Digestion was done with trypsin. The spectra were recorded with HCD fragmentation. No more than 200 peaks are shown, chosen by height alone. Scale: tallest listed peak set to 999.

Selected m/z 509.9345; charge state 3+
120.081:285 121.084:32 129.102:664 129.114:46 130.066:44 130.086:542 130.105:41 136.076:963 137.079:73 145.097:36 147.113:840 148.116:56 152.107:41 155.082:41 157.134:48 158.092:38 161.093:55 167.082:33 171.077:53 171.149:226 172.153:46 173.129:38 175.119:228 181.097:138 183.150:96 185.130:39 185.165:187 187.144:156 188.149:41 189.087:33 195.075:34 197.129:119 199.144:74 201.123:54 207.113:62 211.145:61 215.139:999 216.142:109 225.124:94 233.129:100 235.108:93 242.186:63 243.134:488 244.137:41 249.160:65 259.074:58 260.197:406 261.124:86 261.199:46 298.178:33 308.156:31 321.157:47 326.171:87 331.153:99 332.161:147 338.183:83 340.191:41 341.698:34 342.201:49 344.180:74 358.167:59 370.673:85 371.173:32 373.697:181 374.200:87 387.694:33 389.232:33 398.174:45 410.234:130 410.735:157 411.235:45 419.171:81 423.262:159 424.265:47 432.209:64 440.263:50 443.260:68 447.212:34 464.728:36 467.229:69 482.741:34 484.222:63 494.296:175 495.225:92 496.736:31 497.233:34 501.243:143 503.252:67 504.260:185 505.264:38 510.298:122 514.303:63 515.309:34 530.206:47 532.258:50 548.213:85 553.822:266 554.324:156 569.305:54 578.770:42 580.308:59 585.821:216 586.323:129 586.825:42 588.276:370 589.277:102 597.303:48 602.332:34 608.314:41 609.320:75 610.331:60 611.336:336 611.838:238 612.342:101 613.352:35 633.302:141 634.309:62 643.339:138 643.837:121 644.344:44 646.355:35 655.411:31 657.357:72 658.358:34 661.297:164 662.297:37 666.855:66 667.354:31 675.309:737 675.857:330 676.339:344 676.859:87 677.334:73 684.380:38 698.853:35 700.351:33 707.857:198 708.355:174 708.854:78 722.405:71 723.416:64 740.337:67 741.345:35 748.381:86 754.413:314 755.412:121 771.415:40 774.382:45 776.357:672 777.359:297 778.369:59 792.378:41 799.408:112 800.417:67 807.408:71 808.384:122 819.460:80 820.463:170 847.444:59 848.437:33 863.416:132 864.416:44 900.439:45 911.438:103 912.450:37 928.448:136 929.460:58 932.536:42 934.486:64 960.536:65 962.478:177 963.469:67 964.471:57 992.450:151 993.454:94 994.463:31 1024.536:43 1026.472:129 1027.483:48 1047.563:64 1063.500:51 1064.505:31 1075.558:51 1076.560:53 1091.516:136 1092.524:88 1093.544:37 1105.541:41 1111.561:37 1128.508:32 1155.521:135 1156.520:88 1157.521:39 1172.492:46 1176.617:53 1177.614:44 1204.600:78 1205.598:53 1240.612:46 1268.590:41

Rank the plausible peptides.
LEDM(ox)RIPYAYLK
Probability correct: 99%
Competing matches: none in contention

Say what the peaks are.
ion	m/z
y1-H2O	129.102
imm. R	129.114
y1-NH3	130.086
imm. Y	136.076
imm. Y iso1	137.079
y1	147.113
y1 iso1	148.116
a2	215.139
a2 iso1	216.142
b2-H2O	225.124
y2-H2O	242.186
b2	243.134
b2 iso1	244.137
y2	260.197
y2 iso1	261.199
b5 2+	331.153
int(PYA)	332.161
b6 2+	387.694
int(YAY)	398.174
int(DM(ox)R)	419.171
y3	423.262
y3 iso1	424.265
y4	494.296
int(PYAY)	495.225
p-NH3 3+	504.260
int(DM(ox)RI)	532.258
int(EDM(ox)R)	548.213
y9-CH4SO 2+	553.822
y9-CH4SO 2+ iso1	554.324
y9 2+	585.821
y9 2+ iso1	586.323
y9 2+ iso2	586.825
b5-CH4SO	597.303
y10-CH4SO 2+	611.336
y10-CH4SO 2+ iso1	611.838
y10-CH4SO 2+ iso2	612.342
a5	633.302
a5 iso1	634.309
y10 2+	643.339
y10 2+ iso1	643.837
y10 2+ iso2	644.344
y5	657.357
y5 iso1	658.358
b5	661.297
b5 iso1	662.297
y11-CH4SO 2+	675.857
y11-H2O 2+	698.853
y11 2+	707.857
y11 2+ iso1	708.355
y11 2+ iso2	708.854
y6	754.413
y6 iso1	755.412
b6	774.382
b9	1105.541
b10-CH4SO	1204.600
b10-CH4SO iso1	1205.598
b10	1268.590